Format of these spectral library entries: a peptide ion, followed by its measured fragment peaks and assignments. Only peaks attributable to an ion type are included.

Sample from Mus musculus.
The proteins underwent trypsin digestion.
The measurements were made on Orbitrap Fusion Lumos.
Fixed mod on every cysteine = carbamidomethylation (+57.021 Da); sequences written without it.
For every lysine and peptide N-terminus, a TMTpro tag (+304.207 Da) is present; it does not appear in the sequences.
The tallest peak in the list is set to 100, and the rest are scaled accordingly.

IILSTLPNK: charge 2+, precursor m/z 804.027
305.217 44 whole tag
390.305 30 a1
418.301 69 b1
451.322 35 y1
531.385 45 b2
565.367 8 y2
644.471 27 b3
662.419 100 y3
731.501 19 b4
775.501 14 y4
814.544 23 b5-H2O
832.550 19 b5
927.623 12 b6-H2O
Confidence: very high, 99%

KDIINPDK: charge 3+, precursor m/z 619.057
305.214 58 whole tag
426.781 59 b2++
451.320 100 y1
566.350 35 y2
596.882 23 b5++
663.404 47 y3
777.439 22 y4
Confidence: very high, 99%